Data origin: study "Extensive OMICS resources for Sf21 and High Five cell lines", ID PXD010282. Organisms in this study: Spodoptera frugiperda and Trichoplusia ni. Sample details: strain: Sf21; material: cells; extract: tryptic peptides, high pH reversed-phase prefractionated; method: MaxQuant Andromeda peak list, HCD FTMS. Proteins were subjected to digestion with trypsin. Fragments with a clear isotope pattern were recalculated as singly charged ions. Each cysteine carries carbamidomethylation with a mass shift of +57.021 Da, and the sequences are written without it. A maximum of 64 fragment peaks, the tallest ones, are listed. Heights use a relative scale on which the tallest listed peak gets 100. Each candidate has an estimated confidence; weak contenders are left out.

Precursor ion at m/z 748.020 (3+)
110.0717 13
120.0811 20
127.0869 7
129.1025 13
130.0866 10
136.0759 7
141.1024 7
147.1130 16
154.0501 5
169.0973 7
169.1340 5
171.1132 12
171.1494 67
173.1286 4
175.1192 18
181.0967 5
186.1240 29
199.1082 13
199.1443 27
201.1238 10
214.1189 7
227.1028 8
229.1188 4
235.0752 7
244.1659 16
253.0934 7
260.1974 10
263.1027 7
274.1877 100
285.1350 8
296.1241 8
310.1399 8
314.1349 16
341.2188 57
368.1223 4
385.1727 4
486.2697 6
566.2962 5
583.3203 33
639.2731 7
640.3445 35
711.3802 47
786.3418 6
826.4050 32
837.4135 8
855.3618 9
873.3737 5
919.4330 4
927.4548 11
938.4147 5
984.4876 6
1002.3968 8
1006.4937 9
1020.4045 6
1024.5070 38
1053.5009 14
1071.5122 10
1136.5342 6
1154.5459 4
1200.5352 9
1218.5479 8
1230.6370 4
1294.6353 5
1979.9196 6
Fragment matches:
* 175.12 = y(1)
* 274.19 = y(2)
* 486.27 = y(4)
* 583.32 = y(5)
* 640.34 = y(6)
* 711.38 = y(7)
* 826.41 = y(8)
* 927.45 = y(9)
* 1024.51 = y(10)
* 199.14 = b(2)
* 837.41 = b(8)
* 984.49 = b(9)
* 1071.51 = b(10)
* 1218.55 = b(11)
* 566.30 = y(5)-NH3
* 1006.49 = y(10)-H2O
* 1979.92 = y(19)-CH4SO
* 1053.50 = b(10)-H2O
* 1154.55 = b(11)-CH4SO
* 1200.54 = b(11)-H2O
* 171.15 = a(2)
* 171.11 = internal GL
* 173.13 = internal VT-CO
* 181.10 = internal PT-H2O
* 199.11 = internal PT
* 201.12 = internal VT
* 229.12 = internal LD
* 235.08 = internal SM(+15.99)
* 253.09 = internal DH
* 263.10 = internal DF
* 296.12 = internal PTD-H2O
* 310.14 = internal PPD
* 314.13 = internal PTD
* 368.12 = internal DHD
* 385.17 = internal PTDA
* 110.07 = imm. H
* 120.08 = imm. F
Shortlist:
#1 VVTGLDHDFSM(+15.99)PTDAGPPDVR: 99%
Chemical formula: C96H148N26O34S
Explained intensity: 70%
Bond coverage: 13 of 20
Observed mass: 2241.038 Da